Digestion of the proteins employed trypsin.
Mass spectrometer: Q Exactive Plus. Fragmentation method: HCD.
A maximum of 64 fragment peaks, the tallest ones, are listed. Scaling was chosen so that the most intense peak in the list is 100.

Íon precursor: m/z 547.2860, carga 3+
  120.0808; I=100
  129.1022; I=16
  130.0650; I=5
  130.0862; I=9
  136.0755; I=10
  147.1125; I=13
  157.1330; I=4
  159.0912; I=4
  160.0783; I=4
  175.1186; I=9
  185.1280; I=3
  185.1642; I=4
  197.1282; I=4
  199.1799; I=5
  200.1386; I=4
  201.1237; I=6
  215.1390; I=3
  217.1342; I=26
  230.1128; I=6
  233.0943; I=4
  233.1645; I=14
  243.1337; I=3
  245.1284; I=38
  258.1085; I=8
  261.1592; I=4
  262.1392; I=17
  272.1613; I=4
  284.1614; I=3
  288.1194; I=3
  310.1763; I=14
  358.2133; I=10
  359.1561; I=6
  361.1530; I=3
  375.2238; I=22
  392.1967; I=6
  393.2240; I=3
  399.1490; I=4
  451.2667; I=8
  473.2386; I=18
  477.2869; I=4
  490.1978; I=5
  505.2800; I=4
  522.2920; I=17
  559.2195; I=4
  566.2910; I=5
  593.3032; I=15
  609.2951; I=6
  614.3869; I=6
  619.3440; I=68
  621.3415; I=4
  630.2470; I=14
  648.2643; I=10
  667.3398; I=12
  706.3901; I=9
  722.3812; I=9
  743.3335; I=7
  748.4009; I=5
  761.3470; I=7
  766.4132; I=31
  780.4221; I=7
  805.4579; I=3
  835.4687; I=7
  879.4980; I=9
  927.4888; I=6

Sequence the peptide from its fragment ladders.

The precursor sits at m/z 547.2860 with charge 3+, so the neutral mass is 1638.836 Da.

y ions in order from the C-terminus, measured from water plus a proton (19.018):
y1 147.1125: +128.0947 = K
y2 262.1392: +115.0267 = possibly D
y3 375.2238: +113.0846 = L/I
y4 522.2920: +147.0682 = F
y5 619.3440: +97.0520 = P
y6 766.4132: +147.0692 = F
y7 879.4980: +113.0848 = L/I
MH+ minus the last y ion: 760.35 = a gap, left open

Stepping through the b ions from the N-terminus, beginning from a proton (1.007):
b2 233.0943: +232.0870 = a mass that would fit M + T
b3 361.1530: +128.0587 = Q
b4 490.1978: +129.0448 = E
b6 648.2643: +158.0665 = a mass that would fit A + S, or G + T
b7 761.3470: +113.0827 = L/I

From these steps alone: {232.0870}QE{158.0665}LLFPFL{115.0267}K. I and L are not distinguished.

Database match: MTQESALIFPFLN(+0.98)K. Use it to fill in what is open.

- MT: calculated 232.088, observed 232.0870
- SA: calculated 158.069, observed 158.0665
- N(+0.98): calculated 115.027, observed 115.0267
The peptide's calculated mass is 1638.833 Da.

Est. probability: 99%
Peak labels:
  147.11 y1
  262.14 y2
  375.22 y3
  522.29 y4
  619.34 y5
  310.18 y5^2
  766.41 y6
  879.50 y7
  233.09 b2
  361.15 b3
  490.20 b4
  648.26 b6
  761.35 b7
  129.10 y1-H2O
  130.09 y1-NH3
  559.22 b5-H2O
  743.33 b7-H2O
  157.13 internal AL-CO
  185.13 internal AL
  217.13 internal FP-CO
  230.11 internal TQ
  233.16 internal IF-CO
  245.13 internal FP
  258.11 internal QE
  261.16 internal IF
  272.16 internal SAL
  288.12 internal ESA
  358.21 internal IFP
  359.16 internal TQE
  392.20 internal FPF
  473.24 internal PFLN(+0.98)
  505.28 internal IFPF
  120.08 imm(F)